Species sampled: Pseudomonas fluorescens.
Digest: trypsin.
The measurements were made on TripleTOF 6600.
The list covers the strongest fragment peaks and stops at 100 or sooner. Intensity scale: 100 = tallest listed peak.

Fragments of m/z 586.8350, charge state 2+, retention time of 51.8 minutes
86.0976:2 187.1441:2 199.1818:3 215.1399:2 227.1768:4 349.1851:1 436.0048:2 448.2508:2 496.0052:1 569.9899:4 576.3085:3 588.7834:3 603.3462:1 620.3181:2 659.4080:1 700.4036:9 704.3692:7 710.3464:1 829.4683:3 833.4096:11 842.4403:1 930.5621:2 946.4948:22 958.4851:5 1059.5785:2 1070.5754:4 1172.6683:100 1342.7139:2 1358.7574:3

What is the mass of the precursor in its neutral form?
M = (m/z − 1.00728) × 2 = 1171.655 Da.

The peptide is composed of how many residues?
Number of residues: 10.

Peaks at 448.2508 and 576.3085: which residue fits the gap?
The gap is 128.0577, which matches glutamine (Q), residue mass 128.0586.

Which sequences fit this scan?
* ILLEQQVSSR (prob. 99%)

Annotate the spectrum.
349.1851 y3+, 448.2508 y4+, 576.3085 y5+, 704.3692 y6+, 833.4096 y7+, 946.4948 y8+, 1059.5785 y9+, 227.1768 b2+, 199.1818 a2+, 1172.6683 p+, 86.0976 imm. L/I

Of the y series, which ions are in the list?
y3, y4, y5, y6, y7, y8 and y9.

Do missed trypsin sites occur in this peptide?
None present.

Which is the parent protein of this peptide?
Mechanosensitive ion channel (U0037_23110, A0ACD4XNY1), residues 265 to 274; the same sequence is also encoded elsewhere (other genes: 1).

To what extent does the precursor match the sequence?
The calculated m/z equals 586.8353; accordingly, the error equals -0.5 ppm.